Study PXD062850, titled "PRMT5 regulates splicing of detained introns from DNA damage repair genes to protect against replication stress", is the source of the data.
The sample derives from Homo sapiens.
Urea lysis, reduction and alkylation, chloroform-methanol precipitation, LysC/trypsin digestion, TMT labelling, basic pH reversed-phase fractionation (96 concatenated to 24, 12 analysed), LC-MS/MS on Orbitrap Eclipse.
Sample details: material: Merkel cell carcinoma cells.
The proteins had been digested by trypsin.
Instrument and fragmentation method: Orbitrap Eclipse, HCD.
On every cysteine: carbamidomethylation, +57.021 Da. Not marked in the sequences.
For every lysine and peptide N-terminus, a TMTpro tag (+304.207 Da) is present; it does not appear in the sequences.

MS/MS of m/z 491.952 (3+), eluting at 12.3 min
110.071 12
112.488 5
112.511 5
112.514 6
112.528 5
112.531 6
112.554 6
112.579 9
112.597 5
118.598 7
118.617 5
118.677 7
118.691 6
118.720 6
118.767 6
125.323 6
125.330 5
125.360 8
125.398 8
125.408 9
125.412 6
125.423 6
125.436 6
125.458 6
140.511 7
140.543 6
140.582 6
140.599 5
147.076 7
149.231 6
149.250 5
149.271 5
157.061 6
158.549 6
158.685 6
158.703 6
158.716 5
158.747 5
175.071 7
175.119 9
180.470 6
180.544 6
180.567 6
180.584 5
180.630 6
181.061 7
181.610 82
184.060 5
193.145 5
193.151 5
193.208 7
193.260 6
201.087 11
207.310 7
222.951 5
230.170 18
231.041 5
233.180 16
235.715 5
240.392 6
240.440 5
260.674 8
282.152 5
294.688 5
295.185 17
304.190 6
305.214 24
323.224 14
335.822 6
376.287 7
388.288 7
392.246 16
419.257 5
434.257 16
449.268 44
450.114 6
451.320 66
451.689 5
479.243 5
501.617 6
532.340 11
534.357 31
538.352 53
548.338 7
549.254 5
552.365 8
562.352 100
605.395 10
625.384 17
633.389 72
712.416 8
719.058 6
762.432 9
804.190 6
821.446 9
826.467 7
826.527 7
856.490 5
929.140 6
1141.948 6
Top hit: SGLAESSSK (very strong)
Mods: only the fixed ones
Calculated monoisotopic mass: 1472.8332 Da
Source protein: Zinc finger protein 638 (ZNF638, Q14966)
Protein's organism: Homo sapiens
Interpreted peaks: 451.320 y_1; 538.352 y_2; 625.384 y_3; 712.416 y_4; 392.246 b_1; 449.268 b_2; 562.352 b_3; 633.389 b_4; 762.432 b_5; 260.674 y_2-H2O^2+; 304.190 y_3-H2O^2+; 534.357 a_3; 605.395 a_4; 305.214 intact tag